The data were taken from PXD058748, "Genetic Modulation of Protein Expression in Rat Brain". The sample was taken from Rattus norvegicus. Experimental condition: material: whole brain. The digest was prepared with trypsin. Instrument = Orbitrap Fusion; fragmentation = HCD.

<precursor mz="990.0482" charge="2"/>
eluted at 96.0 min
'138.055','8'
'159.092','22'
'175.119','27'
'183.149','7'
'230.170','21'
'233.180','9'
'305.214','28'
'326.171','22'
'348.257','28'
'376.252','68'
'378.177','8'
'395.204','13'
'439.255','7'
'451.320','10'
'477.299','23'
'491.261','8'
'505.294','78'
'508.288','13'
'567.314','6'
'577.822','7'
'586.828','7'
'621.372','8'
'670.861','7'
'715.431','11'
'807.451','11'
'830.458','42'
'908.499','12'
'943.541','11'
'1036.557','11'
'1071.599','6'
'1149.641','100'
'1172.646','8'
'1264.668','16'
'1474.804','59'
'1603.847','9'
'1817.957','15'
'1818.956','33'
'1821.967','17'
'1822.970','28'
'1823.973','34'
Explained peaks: y1+ = 175.119 | y3+ = 395.204 | y4+ = 508.288 | y5+ = 621.372 | y6+ = 807.451 | y7+ = 908.499 | y8+ = 1036.557 | y9+ = 1149.641 | y10+ = 1264.668 | y12+ = 1474.804 | y13+ = 1603.847 | b1+ = 376.252 | b2+ = 505.294 | b4+ = 715.431 | b5+ = 830.458 | b6+ = 943.541 | b7+ = 1071.599 | b8+ = 1172.646 | y3-NH3+ = 378.177 | y4-NH3+ = 491.261 | a1+ = 348.257 | a2+ = 477.299 | int PID = 326.171 | int PIDI = 439.255 | int PIDIQ = 567.314 | W immonium = 159.092 | intact tag = 305.214
Possible sequences:
#1 [+304.2071]-AEPIDIQTWILGYR: 0.99
Molecular formula: C86[13C]7H144N20[15N]2O25
Theoretical neutral mass: 1978.0849 Da
Precursor mass error: -1.5 ppm
Intensity explained: 76%